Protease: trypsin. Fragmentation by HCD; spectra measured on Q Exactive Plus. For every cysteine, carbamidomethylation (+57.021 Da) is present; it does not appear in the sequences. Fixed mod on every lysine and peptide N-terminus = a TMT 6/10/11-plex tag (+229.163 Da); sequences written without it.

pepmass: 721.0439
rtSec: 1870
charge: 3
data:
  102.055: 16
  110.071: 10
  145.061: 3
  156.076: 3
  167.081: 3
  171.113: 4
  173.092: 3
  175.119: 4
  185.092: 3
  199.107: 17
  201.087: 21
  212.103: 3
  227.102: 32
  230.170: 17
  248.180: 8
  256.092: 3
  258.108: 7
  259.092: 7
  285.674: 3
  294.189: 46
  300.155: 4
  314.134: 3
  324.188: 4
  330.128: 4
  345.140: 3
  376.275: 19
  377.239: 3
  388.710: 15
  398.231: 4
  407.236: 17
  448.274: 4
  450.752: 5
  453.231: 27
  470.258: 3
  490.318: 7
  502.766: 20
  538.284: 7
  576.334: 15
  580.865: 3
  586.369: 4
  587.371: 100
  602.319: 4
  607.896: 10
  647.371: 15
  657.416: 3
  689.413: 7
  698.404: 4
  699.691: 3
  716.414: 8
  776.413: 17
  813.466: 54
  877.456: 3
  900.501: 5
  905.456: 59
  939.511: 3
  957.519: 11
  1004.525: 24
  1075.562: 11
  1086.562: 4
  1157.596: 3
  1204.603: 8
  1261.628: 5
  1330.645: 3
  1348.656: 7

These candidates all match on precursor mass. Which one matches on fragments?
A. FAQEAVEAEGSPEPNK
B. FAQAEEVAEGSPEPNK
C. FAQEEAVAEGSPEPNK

Answer: B, FAQAEEVAEGSPEPNK.

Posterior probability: 99%
Assignments: E immonium (102.055); internal GS (145.061); internal SP-H2O (167.081); internal VA (171.113); internal AE-CO (173.092); internal SP (185.092); internal PE-CO (199.107); internal AE (201.087); internal PN (212.103); internal PE (227.102); cleaved tag (230.170); internal AEG (258.108); internal EE (259.092); y3-NH3^2 (285.674); y3^2 (294.189); internal EVA (300.155); internal SPE (314.134); internal AEE (330.128); internal AEGS (345.140); y1 (376.275); b1 (377.239); y5-H2O^2 (398.231); y5^2 (407.236); b2 (448.274); y6^2 (450.752); y7-H2O^2 (470.258); y2 (490.318); b3 (576.334); y3 (587.371); b4 (647.371); y4-H2O (698.404); y4 (716.414); b5 (776.413); y5 (813.466); a6 (877.456); y6 (900.501); b6 (905.456); y7-H2O (939.511); y7 (957.519); b7 (1004.525); b8 (1075.562); y8 (1086.562); y9 (1157.596); b9 (1204.603); b10 (1261.628); b11-H2O (1330.645); b11 (1348.656)